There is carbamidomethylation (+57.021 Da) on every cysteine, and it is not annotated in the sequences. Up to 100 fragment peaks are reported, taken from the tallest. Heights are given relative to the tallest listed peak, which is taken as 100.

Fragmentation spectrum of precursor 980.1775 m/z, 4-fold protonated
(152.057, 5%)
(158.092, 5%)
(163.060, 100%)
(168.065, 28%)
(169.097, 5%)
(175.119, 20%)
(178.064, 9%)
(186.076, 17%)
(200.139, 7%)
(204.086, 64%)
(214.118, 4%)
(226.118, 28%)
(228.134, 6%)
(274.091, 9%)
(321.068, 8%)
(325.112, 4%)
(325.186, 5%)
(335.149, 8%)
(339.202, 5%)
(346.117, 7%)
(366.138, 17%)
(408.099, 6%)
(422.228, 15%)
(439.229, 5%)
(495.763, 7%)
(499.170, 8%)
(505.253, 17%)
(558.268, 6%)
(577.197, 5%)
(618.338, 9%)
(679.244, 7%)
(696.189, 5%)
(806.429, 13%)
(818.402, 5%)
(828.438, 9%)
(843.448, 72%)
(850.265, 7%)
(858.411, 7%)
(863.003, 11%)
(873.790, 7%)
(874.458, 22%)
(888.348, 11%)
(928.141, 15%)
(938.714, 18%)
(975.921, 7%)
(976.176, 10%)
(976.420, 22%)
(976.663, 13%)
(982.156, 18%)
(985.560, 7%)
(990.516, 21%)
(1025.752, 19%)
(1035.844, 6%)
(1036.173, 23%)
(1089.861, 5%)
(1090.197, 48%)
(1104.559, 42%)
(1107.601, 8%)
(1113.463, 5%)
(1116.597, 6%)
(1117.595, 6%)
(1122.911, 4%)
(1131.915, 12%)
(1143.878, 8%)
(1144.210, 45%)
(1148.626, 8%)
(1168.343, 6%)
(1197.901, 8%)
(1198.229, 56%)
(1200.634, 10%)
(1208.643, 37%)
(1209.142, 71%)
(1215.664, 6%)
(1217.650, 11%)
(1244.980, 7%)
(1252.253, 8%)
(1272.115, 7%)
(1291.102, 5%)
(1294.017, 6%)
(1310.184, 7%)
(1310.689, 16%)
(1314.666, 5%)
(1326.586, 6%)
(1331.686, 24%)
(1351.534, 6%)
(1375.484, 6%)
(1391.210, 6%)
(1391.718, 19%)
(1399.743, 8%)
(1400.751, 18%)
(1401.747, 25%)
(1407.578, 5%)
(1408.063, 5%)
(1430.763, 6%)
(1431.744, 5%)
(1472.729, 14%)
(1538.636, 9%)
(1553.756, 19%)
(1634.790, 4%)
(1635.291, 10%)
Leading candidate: CCSAGCATFCSLPNDKEGSCPQVNINFPQLGLCR
ID confidence: 0.90
Not ruled out: none in contention
Modifications: only the fixed ones
Formula: C160H253N49O54S6
Calculated mass: 3916.6882 Da
Mass error: -1.9 ppm
Share of listed intensity explained: 28%
Cleavages seen: 15 of 33
Order not shown by the fragments: A4-C6, A7-L12, P13-C20, P21-Q22, P28-Q29, G31-L32
Assigned peaks:
158.092 → y1-NH3
175.119 → y1
321.068 → b2
325.186 → int(LPN)
335.149 → y2
339.202 → int(PQL)
408.099 → b3
422.228 → y7++
439.229 → int(PQVN)
495.763 → y8++
505.253 → y4
618.338 → y5
696.189 → b6
828.438 → y14++
843.448 → y7
850.265 → b8-H2O
975.921 → p-NH3++++
976.176 → p-NH3++++ M+1
976.420 → p-NH3++++ M+2
976.663 → p-NH3++++ M+3
990.516 → y8
1104.559 → y9
1122.911 → b20-H2O++
1131.915 → b20++
1217.650 → y10
1272.115 → y22++
1294.017 → b23++
1314.666 → y11-NH3
1331.686 → y11
1375.484 → b12
1407.578 → b25++
1430.763 → y12

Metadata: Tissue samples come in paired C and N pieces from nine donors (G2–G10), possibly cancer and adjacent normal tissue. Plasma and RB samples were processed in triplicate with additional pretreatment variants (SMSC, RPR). Protein digestion was performed with trypsin. The fragmentation method was HCD.